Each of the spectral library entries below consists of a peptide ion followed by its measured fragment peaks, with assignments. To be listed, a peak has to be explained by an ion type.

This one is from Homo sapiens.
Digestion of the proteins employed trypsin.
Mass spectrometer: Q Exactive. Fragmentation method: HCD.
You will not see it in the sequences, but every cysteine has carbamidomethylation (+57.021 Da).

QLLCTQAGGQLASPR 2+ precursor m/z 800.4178
133.04;8 = imm C(cam)
214.16;31 = a2
224.14;7 = b2-18
242.15;36 = b2
272.17;36 = y2
337.22;7 = b3-18
338.21;22 = b3-17
355.23;49 = b3
359.20;51 = y3
430.24;28 = y4
515.27;8 = b4
543.33;29 = y5
727.87;6 = y14-17^2
728.41;9 = y7
785.42;99 = y8
791.41;67 = precursor-18^2
798.38;26 = b7-17
856.46;100 = y9
984.51;52 = y10
1068.55;8 = y11-17
1085.56;73 = y11
1245.60;84 = y12
1358.68;55 = y13
Certainty: 0.99

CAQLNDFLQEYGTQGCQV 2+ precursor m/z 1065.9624
101.07;40 = imm Q
120.08;10 = imm F
136.08;11 = imm Y
218.06;37 = int(GC)
228.13;61 = y2-18
229.12;52 = y2-17
232.08;24 = b2
246.14;100 = y2
289.10;12 = int(CQ)
346.12;57 = int(QGC)
360.13;88 = b3
406.17;47 = y3
463.20;52 = y4
473.22;39 = b4
587.26;11 = b5
591.26;34 = y5
685.27;26 = b6-17
692.30;20 = y6
702.29;27 = b6
731.32;24 = y7-18
749.32;86 = y7
832.32;18 = b7-17
849.36;32 = b7
894.37;22 = y8-18
912.39;90 = y8
945.42;26 = b8-17
962.44;38 = b8
1041.43;28 = y9
1090.49;20 = b9
1151.48;11 = y10-18
1169.49;26 = y10
1219.54;34 = b10
Certainty: 0.99